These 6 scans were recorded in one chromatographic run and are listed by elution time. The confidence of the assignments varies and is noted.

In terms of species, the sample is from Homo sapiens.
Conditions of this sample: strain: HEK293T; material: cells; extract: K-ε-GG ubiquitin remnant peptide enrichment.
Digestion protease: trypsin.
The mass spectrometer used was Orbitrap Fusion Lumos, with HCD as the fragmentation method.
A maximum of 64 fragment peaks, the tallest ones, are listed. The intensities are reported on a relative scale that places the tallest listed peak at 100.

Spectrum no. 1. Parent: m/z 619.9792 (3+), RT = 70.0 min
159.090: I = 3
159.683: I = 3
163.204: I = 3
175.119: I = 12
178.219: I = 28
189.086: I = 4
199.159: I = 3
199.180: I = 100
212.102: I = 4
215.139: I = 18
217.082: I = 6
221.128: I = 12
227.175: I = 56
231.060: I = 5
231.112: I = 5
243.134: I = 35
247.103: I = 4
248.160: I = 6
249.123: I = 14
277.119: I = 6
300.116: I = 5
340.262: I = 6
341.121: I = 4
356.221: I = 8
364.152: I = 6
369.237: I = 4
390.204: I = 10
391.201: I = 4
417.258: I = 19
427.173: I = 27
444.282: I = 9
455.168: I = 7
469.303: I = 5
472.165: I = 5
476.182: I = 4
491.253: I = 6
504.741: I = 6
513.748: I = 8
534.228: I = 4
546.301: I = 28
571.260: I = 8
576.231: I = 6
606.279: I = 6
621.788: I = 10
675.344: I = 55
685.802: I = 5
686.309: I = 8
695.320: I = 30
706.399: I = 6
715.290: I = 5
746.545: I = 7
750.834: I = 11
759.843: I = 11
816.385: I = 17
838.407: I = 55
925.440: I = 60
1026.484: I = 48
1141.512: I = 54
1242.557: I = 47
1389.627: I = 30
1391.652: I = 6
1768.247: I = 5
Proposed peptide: LLLEFTDTSYEEK(gg)R (confident)
Source protein: Glutathione S-transferase Mu 3 (GSTM3, P21266) | Species: Homo sapiens
What each peak is:
y1	175.119
internal TS	189.086
a2	199.180
internal LE-CO	215.139
internal TD	217.082
internal FT-CO	221.128
b2	227.175
internal FT-H2O	231.112
internal LE	243.134
internal FT	249.123
internal EF	277.119
b3	340.262
internal LLE	356.221
internal FTD	364.152
internal LEF	390.204
y2	417.258
b4	469.303
internal LEFT	491.253
y7-H2O++	504.741
y7++	513.748
y3	546.301
y8++	571.260
y9++	621.788
y4	675.344
y10-H2O++	686.309
y10++	695.320
y11-H2O++	750.834
y11++	759.843
y12++	816.385
y5	838.407
y6	925.440
y7	1026.484
y8	1141.512
y9	1242.557
y10	1389.627

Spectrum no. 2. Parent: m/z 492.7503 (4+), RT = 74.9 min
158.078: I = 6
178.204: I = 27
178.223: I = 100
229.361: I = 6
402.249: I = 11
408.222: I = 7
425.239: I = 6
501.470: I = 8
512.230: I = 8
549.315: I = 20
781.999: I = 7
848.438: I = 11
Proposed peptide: K(gg)DWYDVKAPAMFNIR (doubtful); alternatively KDWYDVK(gg)APAMFNIR (doubtful)
The site of the modification is ambiguous.
What each peak is (first sequence):
y3	402.249
y4	549.315
y7	848.438

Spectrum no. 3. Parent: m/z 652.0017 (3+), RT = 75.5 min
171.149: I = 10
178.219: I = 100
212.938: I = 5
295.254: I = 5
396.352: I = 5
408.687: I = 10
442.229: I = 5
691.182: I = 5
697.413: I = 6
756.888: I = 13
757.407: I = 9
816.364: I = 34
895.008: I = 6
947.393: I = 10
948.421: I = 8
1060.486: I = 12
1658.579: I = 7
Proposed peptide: VVDQPLK(gg)LMPQDWDR (fairly confident)
Source protein: Parafibromin (CDC73, Q6P1J9) | Species: Homo sapiens
What each peak is:
a2	171.149
y6++	408.687
b4	442.229
y11++	756.888
y6	816.364
y7	947.393
y8	1060.486

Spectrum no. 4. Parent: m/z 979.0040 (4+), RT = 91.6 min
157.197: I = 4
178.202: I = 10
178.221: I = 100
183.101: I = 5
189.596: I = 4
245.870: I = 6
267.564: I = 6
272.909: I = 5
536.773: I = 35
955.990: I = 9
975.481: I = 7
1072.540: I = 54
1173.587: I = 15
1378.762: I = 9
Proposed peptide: ASLGPLQSK(gg)LPTAPFGC(cam)APGTSFLQVTPPTSQNTTAR (tentative)
What each peak is:
y10++	536.773
b18++	955.990
y9	975.481
y10	1072.540
y11	1173.587
b13	1378.762

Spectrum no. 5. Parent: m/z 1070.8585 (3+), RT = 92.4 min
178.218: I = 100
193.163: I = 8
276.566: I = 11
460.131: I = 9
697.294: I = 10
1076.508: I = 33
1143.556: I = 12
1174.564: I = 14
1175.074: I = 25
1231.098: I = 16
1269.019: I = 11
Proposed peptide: VDYIMQLPVPM(ox)DAALNK(gg)EELLEYEEK (tentative); alternatively VDYIMQLPVPM(ox)DAALNKEELLEYEEK(gg) (doubtful)
The site of the modification is ambiguous.
What each peak is (first sequence):
y5	697.294
y17++	1076.508
y19++	1174.564
y19++ isotope	1175.074
y20++	1231.098

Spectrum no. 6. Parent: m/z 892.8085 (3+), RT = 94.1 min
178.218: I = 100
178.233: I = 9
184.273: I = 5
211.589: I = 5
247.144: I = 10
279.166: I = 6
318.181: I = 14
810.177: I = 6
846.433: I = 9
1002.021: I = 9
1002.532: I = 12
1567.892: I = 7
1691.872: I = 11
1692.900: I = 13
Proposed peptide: VFAIQDPTLPLTSYK(gg)QELEELK (tentative)
What each peak is:
b2	247.144
b3	318.181
y13++	846.433
y16++	1002.021
y13	1691.872